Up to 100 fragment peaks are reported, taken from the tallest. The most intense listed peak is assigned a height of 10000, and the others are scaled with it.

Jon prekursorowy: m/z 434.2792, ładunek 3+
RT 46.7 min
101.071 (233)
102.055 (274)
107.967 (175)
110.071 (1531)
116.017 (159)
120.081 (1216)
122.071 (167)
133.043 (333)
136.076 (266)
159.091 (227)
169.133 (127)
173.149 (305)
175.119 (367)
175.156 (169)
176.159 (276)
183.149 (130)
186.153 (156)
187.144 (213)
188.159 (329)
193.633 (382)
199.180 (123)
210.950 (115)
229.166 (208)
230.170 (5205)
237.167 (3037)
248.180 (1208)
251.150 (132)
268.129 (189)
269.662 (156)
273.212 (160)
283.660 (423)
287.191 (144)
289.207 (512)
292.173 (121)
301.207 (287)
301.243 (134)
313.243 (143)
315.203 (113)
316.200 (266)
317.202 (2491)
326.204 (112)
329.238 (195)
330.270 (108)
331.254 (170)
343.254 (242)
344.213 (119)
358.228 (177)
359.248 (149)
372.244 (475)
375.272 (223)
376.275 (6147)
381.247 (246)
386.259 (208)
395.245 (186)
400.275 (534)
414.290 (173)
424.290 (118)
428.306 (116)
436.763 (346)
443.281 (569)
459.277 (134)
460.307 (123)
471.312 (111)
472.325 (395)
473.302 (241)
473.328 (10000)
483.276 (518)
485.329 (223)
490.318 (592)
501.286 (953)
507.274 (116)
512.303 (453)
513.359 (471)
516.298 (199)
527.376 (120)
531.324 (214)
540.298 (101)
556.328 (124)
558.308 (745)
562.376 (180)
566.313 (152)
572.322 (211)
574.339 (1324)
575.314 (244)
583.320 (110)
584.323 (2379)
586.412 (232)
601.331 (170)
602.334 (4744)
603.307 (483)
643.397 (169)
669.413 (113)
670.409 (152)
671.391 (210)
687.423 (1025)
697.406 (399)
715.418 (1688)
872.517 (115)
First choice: [TMT6plex]-SPSTLLPK[TMT6plex] - secure
Modified residues: a TMT 6/10/11-plex tag on the N-terminus and a TMT 6/10/11-plex tag on K8
Molecular formula: C54[13C]8H107N11[15N]2O16
Monoisotopic mass: 1299.8168 Da
Error: -0.8 ppm
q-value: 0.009
Protein match: Microtubule-associated protein 4 (MAP4, P27816)
Species: Homo sapiens
Precursor neutral mass: 1299.816 Da
Fragment assignments: 230.170 (whole tag) | 237.167 (y2++) | 289.207 (a1+) | 317.202 (b1+) | 359.248 (y1-NH3+) | 376.275 (y1+) | 386.259 (a2+) | 473.328 (y2+) | 483.276 (b3-H2O+) | 501.286 (b3+) | 512.303 (internal-PSTLL) | 574.339 (a4+) | 584.323 (b4-H2O+) | 586.412 (y3+) | 602.334 (b4+) | 687.423 (a5+) | 697.406 (b5-H2O+) | 715.418 (b5+)

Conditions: The sample originates from Homo sapiens. Recorded for this sample: run type: fraction series; material: corneal stroma tissue (surgical lenticule); clinical group: myopia; tmt channels: low myopia (3 pools) and high myopia (3 pools); fraction: fraction 14. Enzyme used for proteolysis: trypsin. MS2 spectra: HCD, acquired on Q Exactive.